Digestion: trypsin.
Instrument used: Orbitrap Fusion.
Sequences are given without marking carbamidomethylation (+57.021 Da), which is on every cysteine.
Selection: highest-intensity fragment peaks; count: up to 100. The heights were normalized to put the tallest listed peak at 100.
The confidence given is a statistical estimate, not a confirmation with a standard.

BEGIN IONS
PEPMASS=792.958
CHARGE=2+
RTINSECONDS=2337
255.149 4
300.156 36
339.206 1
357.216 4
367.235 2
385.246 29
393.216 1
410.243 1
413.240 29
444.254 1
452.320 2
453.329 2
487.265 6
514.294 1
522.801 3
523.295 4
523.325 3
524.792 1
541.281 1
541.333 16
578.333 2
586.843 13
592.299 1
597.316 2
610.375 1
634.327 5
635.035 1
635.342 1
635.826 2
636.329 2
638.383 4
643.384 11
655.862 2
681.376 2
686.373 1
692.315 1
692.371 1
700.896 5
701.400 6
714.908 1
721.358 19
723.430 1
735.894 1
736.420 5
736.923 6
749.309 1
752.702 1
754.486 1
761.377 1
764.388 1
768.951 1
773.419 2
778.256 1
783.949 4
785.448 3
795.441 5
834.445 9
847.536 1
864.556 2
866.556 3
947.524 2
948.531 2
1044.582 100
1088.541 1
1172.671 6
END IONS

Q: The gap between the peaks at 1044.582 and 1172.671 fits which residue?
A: They sit 128.089 apart, and that matches lysine (K) (residue mass 128.095).

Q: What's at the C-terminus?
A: R, arginine.

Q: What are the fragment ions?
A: 1044.582 y10; 300.156 b3; 413.240 b4; 385.246 a4; 721.358 y7; 541.333 b5; 586.843 y11++; 643.384 y12++; 834.445 y8; 1172.671 y11; 701.400 y13++ iso1; 487.265 y5; 736.923 y14++ iso1; 736.420 y14++; 700.896 y13++; 634.327 y6; 357.216 int. DLK; 255.149 y2-NH3; 783.949 precursor-H2O++; 638.383 b6; 523.325 b5-H2O; 522.801 y10++; 948.531 y9 iso1; 578.333 b11++; 947.524 y9; 864.556 b8; 367.235 b7-H2O++; 452.320 int. LKPL; 692.371 y13-NH3++; 847.536 b8-NH3

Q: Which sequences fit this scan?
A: LADLKPLISFGASPR [very high]